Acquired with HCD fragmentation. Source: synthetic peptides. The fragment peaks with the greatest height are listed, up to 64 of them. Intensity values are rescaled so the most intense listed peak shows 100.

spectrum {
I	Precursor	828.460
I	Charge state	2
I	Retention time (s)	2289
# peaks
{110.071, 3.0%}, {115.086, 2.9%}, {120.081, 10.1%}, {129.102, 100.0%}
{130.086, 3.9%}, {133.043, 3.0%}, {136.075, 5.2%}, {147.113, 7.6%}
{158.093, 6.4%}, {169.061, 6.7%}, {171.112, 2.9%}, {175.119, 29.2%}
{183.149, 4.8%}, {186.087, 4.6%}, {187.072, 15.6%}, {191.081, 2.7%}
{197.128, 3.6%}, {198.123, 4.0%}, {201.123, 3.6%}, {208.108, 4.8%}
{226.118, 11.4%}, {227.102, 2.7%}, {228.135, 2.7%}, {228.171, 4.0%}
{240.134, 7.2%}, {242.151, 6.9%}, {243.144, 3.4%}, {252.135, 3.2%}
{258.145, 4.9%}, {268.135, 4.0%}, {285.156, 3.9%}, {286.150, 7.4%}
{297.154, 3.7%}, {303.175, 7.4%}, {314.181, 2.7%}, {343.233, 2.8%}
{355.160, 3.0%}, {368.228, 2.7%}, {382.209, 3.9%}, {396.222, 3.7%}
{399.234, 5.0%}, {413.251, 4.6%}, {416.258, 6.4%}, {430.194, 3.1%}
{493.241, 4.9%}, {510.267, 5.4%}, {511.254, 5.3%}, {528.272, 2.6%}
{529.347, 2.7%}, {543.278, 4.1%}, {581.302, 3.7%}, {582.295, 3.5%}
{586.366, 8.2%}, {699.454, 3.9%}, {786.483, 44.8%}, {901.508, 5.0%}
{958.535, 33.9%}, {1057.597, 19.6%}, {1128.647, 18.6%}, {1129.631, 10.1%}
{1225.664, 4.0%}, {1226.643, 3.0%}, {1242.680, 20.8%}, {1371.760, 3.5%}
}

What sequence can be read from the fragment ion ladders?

Precursor m/z = 828.460, charge = 2+, neutral mass = 1654.905 Da.

In the y series, reading runs from the C-terminus and begins at water plus a proton (19.018):
y1 175.119: +156.101 = R
y2 303.175: +128.056 = Q
y3 416.258: +113.083 = L/I
y4 529.347: +113.089 = L/I
y5 586.366: +57.019 = G
y6 699.454: +113.088 = L/I
y7 786.483: +87.029 = S
y8 901.508: +115.025 = D
y9 958.535: +57.027 = G
y10 1057.597: +99.062 = V
y11 1128.647: +71.050 = A
y12 1242.680: +114.033 = N
Step from the final y ion to the whole peptide (MH+): 413.23 = a stretch of undetermined residues

In the b series, reading runs from the N-terminus and begins at a proton (1.007):
b 187.072: +186.065 = a mass that would fit W, or A + D, or E + G
b 528.272: +341.200 = a stretch of undetermined residues

b 187.072 plus y 1242.680 differs from the neutral mass plus two protons by 227.17 = a mass that would fit K + V

Result: [gap 186.065][gap 227.17]NAVGDSLGLLQR, incomplete where a mass is shown. Read L as L or I.

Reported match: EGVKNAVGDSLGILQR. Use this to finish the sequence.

Gap 186.065 -> EG (186.064)
Gap 227.17 -> VK (227.163)
The whole peptide comes to 1654.900 Da, against 1654.905 measured.

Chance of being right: 99%
Peak identities:
158.09: y1-NH3
169.06: b2-H2O
171.11: internal-AV
175.12: y1
186.09: internal-NA
187.07: b2
201.12: internal-SL
228.14: internal-AVG
228.17: internal-VK
242.15: internal-LQ
243.14: internal-KN
258.15: a3
285.16: internal-NAV
286.15: y2-NH3
303.18: y2
314.18: internal-KNA
396.22: b4-H2O
399.23: y3-NH3
413.25: internal-VKNA
416.26: y3
510.27: b5-H2O
511.25: b5-NH3
528.27: b5
529.35: y4
581.30: b6-H2O
582.30: b6-NH3
586.37: y5
699.45: y6
786.48: y7
901.51: y8
958.54: y9
1057.60: y10
1128.65: y11
1225.66: y12-NH3
1242.68: y12